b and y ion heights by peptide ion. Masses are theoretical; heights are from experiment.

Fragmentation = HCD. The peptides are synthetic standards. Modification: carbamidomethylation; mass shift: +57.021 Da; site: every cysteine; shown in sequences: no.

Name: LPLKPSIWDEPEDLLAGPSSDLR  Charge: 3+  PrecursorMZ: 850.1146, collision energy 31
175.119 80 y1
211.144 130 b2
288.203 500 y2
324.228 40 b3
337.677 70 y6^2
366.188 10 y7^2
403.230 20 y3
452.323 80 b4
490.262 30 y4
525.803 30 b9^2
577.294 50 y5
590.324 30 b10^2
636.408 70 b6
638.850 20 b11^2
674.347 400 y6
685.352 30 y13^2
703.372 20 b12^2
731.368 1000 y7
749.492 80 b7
760.885 200 b13^2
802.405 1000 y8
817.427 40 b14^2
915.489 360 y9
935.571 60 b8
1028.573 80 y10
1050.598 80 b9
1143.600 70 y11
1179.641 230 b10
1272.643 30 y12
1369.696 80 y13
1405.736 10 b12
1520.763 50 b13
1633.847 20 b14

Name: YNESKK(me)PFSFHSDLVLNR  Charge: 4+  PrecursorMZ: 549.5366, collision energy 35
175.119 230 y1
278.114 230 b2
289.162 140 y2
402.246 680 y3
407.156 30 b3
460.563 20 b11^3
477.262 260 y8^2
501.314 610 y4
527.916 160 b13^3
550.796 30 y9^2
594.312 70 y10^2
596.997 180 y15^3
614.398 650 y5
640.011 220 y16^3
667.846 90 y11^2
678.025 290 y17^3
690.341 70 b11^2
716.373 300 y12^2
729.425 500 y6
787.428 130 y13^2
791.370 210 b13^2
816.457 1000 y7
851.475 20 y14^2
894.991 90 y15^2
953.516 180 y8
1100.585 60 y9
1334.685 20 y11
1431.738 50 y12

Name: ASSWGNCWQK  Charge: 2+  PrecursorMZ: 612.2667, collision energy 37
147.113 260 y1
159.076 170 b2
275.171 200 y2
461.251 220 y3
489.716 20 y7^2
621.281 180 y4
735.324 150 y5
792.346 1000 y6
978.425 210 y7
1065.457 110 y8

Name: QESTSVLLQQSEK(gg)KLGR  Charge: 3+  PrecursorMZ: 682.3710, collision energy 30
175.119 50 y1
232.140 160 y2
258.108 200 b2
345.140 30 b3
345.224 120 y3
358.232 50 y5^2
422.754 20 y6^2
466.270 80 y7^2
473.319 100 y4
530.299 90 y8^2
594.328 220 y9^2
650.870 640 y10^2
707.412 1000 y11^2
715.457 90 y5
745.373 20 b7
756.946 450 y12^2
800.462 610 y13^2
844.500 90 y6
850.986 210 y14^2
894.502 580 y15^2
931.532 270 y7
959.024 90 y16^2
1059.591 240 y8
1187.649 180 y9
1300.733 80 y10
1413.817 30 y11

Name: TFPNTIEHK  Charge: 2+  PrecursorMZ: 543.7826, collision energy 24
147.113 10 y1
249.123 180 b2
284.172 20 y2
419.725 1000 y7^2
493.259 40 y8^2
627.346 20 y5
741.389 30 y6
838.442 620 y7

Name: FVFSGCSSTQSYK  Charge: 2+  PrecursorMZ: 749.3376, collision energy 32
147.113 90 y1
247.144 880 b2
310.176 70 y2
394.213 60 b3
397.208 210 y3
480.708 30 y8^2
481.245 30 b4
525.267 120 y4
626.314 200 y5
713.346 210 y6
800.378 430 y7
960.409 270 y8
1017.431 760 y9
1104.463 1000 y10
1251.531 950 y11
1350.599 20 y12